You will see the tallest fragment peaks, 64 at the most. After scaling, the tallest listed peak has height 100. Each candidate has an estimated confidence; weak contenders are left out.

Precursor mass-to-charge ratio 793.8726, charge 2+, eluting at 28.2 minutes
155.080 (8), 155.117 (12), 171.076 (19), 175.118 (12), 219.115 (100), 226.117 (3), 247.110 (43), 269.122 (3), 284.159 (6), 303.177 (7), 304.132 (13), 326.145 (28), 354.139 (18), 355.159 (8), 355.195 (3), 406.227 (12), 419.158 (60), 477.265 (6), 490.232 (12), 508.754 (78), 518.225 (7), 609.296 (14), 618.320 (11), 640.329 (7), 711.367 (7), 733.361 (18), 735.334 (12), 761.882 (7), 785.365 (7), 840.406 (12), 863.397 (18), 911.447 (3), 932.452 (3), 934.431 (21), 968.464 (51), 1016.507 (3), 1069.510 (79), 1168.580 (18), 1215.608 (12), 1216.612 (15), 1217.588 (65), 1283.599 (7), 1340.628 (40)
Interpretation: M(+15.99)VGDVTGAQ(+0.98)AYASTAK 99%
Modifications: oxidation on M1 and deamidation on Q9; Precursor mass error: +0.8 ppm; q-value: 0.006
Interpreted peaks: 219.12 a(2); 247.11 b(2); 304.13 b(3); 355.16 b(4)-CH4SO; 406.23 y(4); 419.16 b(4); 477.27 y(5); 490.23 a(5); 518.23 b(5); 640.33 y(6); 711.37 y(7); 840.41 y(8); 911.45 y(9); 968.46 y(10); 1069.51 y(11); 1168.58 y(12); 1283.60 y(13); 1340.63 y(14)

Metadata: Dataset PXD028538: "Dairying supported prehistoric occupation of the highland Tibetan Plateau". Recorded for this sample: extract: SP3 protein extraction, tryptic peptides. Proteins were digested with trypsin. The mass spectrometer used for acquisition was Q Exactive.